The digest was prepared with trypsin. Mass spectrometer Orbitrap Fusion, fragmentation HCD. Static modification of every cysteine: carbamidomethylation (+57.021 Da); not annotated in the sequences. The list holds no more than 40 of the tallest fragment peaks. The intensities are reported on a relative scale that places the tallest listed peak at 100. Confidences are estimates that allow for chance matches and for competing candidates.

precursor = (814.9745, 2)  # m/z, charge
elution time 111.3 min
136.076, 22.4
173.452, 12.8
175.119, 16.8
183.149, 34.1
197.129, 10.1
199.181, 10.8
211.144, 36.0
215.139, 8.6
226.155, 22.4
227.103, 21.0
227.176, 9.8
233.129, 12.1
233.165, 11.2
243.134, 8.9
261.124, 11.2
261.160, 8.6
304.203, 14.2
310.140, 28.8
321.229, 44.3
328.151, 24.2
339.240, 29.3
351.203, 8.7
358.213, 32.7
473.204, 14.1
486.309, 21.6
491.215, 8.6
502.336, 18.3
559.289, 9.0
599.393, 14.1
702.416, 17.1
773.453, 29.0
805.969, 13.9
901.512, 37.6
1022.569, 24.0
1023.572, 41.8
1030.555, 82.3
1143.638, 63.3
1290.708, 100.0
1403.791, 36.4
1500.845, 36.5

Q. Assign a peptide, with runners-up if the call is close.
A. KPIFIEQAAELLTR (99%)

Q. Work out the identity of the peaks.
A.
- y_1, 175.119
- internal-PI-CO, 183.149
- internal-LT-H2O, 197.129
- internal-LL-CO, 199.181
- internal-PI, 211.144
- internal-LT, 215.139
- b_2, 226.155
- internal-LL, 227.176
- internal-IF-CO, 233.165
- internal-IE, 243.134
- internal-IF, 261.160
- b_3-H2O, 321.229
- b_3, 339.240
- internal-PIF, 358.213
- b_4, 486.309
- y_4, 502.336
- b_5, 599.393
- y_6, 702.416
- y_7, 773.453
- precursor-H2O²⁺, 805.969
- y_8, 901.512
- y_9, 1030.555
- y_10, 1143.638
- y_11, 1290.708
- y_12, 1403.791
- y_13, 1500.845

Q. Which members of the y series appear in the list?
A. y1, y4, y6, y7, y8, y9, y10, y11, y12 and y13.

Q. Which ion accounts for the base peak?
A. Identity of m/z 1290.708: y_11 - the last 11 residues (FIEQAAELLTR), charge 1+.

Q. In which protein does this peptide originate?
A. SIS domain protein (HMPREF0397_0269, D5RAN4), residues 69 to 82.